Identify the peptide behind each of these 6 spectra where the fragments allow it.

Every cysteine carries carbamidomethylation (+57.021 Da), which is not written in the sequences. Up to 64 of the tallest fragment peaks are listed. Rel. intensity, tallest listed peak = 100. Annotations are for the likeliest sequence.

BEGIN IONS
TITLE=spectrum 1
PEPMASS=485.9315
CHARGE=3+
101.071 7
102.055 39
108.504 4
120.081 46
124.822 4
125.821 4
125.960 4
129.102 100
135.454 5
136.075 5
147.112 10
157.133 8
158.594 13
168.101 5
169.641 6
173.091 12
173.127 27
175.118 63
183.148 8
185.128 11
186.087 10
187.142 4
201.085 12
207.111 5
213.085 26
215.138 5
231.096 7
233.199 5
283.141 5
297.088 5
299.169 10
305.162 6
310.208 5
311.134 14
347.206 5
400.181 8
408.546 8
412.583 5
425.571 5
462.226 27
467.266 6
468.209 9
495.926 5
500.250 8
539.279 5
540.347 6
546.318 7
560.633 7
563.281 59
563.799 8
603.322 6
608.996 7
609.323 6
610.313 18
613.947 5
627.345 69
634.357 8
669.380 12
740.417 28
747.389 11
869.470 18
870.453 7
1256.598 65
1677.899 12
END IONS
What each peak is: y1 +K at 147.112 | y5 at 462.226 | y6 +T at 563.281 | y8 +AI at 747.389 | b2 +EA at 201.085 | b4 +QA at 400.181 | b6 +PI at 610.313 | y1-H2O at 129.102 | b3-H2O at 311.134 | a1 at 102.055 | a2 at 173.091 | int(PIV) at 310.208 | Imm-Q at 101.071
ID: EAQAPIVAITGSNGK
Assignment confidence: very high, 99%

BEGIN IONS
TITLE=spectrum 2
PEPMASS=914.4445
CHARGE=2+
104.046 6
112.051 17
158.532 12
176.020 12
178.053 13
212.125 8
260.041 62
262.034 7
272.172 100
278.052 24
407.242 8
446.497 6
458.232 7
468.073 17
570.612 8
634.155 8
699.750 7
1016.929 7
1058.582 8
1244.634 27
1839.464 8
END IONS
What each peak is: y2 +PR at 272.172 | y4 +AD at 458.232
ID: QAELQQTNDAATVADPR
Assignment confidence: low, 60%

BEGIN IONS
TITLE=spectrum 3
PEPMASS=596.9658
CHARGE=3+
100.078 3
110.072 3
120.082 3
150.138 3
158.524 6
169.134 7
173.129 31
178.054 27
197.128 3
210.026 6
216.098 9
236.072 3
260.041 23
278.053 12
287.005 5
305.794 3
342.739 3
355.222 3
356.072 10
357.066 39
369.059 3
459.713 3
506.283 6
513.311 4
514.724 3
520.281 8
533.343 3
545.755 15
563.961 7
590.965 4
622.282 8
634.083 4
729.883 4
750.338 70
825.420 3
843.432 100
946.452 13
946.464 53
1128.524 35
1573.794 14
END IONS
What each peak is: y5 at 622.282 | y7 +GA at 750.338 | y9 +PV at 946.464 | y13²⁺ at 729.883 | y14 +D at 1573.794 | b2 +TN at 216.098 | b7 at 843.432 | b9²⁺ +PV at 520.281 | b7-H2O at 825.420 | precursor-H2O³⁺ at 590.965 | int(PV-CO) at 169.134 | int(PV) at 197.128 | int(DKRI) at 513.311
ID: TNDKRIDPVGACVGMR
Assignment confidence: high, 90%

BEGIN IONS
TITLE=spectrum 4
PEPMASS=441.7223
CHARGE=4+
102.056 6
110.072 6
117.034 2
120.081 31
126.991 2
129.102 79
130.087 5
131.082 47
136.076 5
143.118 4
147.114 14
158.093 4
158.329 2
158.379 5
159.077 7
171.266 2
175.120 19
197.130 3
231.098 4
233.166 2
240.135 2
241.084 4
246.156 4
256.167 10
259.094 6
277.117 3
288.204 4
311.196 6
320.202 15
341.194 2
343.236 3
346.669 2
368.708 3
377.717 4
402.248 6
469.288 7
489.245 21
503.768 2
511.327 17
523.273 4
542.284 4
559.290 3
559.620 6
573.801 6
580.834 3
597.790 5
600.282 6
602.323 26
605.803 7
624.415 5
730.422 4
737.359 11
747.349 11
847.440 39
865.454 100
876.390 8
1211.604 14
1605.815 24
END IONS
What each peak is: y1 +R at 175.120 | y2 +A at 246.156 | y4 +NE at 489.245 | y5 +I at 602.323 | y6 +K at 730.422 | y8²⁺ +FE at 503.768 | y14 at 1605.815 | y15³⁺ +A at 559.620 | b2 +SA at 159.077 | y1-NH3 at 158.093 | a2 at 131.082 | Imm-E at 102.056 | Imm-F at 120.081
ID: SAADRDAAFEKINEAR
Assignment confidence: very high, 99%

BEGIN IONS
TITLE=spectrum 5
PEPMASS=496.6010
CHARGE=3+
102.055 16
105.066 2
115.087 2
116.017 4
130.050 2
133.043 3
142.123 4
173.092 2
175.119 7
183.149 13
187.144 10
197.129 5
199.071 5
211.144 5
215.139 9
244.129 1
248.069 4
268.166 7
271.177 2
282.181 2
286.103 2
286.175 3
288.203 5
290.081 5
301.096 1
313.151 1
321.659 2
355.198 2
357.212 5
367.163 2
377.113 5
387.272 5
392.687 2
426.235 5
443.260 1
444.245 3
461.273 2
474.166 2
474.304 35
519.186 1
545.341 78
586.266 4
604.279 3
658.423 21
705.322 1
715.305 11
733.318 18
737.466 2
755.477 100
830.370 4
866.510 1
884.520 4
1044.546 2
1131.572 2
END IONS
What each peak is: y1 +R at 175.119 | y2 +L at 288.203 | y3 +V at 387.272 | y8 at 884.520 | b5 at 604.279 | y2-NH3 at 271.177 | y8-H2O at 866.510 | b5-H2O at 586.266 | Imm-E at 102.055
ID: QM(+15.99)QISLTGEPVLR
Assignment confidence: high, 90%

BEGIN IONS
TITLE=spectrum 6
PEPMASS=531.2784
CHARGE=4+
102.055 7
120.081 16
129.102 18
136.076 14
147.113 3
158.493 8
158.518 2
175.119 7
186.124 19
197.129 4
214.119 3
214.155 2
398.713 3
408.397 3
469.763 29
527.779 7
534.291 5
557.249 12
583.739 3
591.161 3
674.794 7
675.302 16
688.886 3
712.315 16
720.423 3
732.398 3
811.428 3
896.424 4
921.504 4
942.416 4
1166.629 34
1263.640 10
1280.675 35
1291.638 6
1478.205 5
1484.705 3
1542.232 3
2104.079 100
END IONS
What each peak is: y1 +R at 175.119 | y7²⁺ at 469.763 | y9 +ID at 1166.629 | y10 +N at 1280.675 | y10-NH3 at 1263.640 | b6-NH3 at 712.315 | Imm-E at 102.055
ID: QDEKLDINIDEEVHRLR
Assignment confidence: high, 90%

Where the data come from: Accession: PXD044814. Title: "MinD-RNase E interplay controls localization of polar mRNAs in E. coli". Species: Escherichia coli. The study asks which proteins localize E. coli mRNAs to the cell poles. Polar transcripts tagged with MS2 binding sites, or an untagged binding-site control, were expressed in a minicell-producing strain. Proteins bound to MS2-GFP were pulled down from purified minicells with anti-GFP and identified by LC-MS/MS. Digestion: trypsin. The spectra were recorded on Q Exactive Plus. Fragment m/z values are singly charged equivalents where a charge could be assigned, and as recorded otherwise.